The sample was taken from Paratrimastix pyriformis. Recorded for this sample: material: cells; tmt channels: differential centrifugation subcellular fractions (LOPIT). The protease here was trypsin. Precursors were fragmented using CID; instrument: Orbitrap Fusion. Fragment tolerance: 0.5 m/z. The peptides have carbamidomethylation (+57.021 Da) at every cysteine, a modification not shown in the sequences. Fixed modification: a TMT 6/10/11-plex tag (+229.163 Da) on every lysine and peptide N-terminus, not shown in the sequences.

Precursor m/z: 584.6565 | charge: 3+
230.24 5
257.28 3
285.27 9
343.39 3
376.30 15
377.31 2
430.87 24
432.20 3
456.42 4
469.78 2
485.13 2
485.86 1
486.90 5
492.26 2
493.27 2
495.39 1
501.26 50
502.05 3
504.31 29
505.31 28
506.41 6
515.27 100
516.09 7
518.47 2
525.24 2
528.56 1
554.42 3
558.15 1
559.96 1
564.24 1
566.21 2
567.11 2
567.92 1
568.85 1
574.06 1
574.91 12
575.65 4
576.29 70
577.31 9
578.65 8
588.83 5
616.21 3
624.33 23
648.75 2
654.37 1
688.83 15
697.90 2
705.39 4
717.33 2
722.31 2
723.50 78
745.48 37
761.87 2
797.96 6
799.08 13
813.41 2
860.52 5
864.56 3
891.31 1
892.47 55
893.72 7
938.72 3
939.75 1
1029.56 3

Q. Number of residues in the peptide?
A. The peptide has 10 residues.

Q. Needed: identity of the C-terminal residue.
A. K, that is, lysine.

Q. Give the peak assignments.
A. 376.30 -> y1; 505.31 -> y2; 576.29 -> y3; 723.50 -> y4; 860.52 -> y5; 430.87 -> y5(2+); 504.31 -> y6(2+); 648.75 -> y8(2+); 343.39 -> b1; 456.42 -> b2; 745.48 -> b4; 892.47 -> b5; 1029.56 -> b6; 515.27 -> b6(2+); 588.83 -> b7(2+); 624.33 -> b8(2+); 688.83 -> b9(2+); 578.65 -> precursor-H2O(3+); 377.31 -> y1 M+1; 577.31 -> y3 M+1

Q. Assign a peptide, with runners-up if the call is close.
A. LLCEFHFAEK - 99%

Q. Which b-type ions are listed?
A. b1, b2, b4, b5, b6, b7, b8 and b9.

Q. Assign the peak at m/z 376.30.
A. m/z 376.30 is y1: the last residue (K), charge 1+.

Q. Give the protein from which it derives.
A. histone acetyltransferase (PAPYR_1805, A0ABQ8URD5), residues 62 to 71.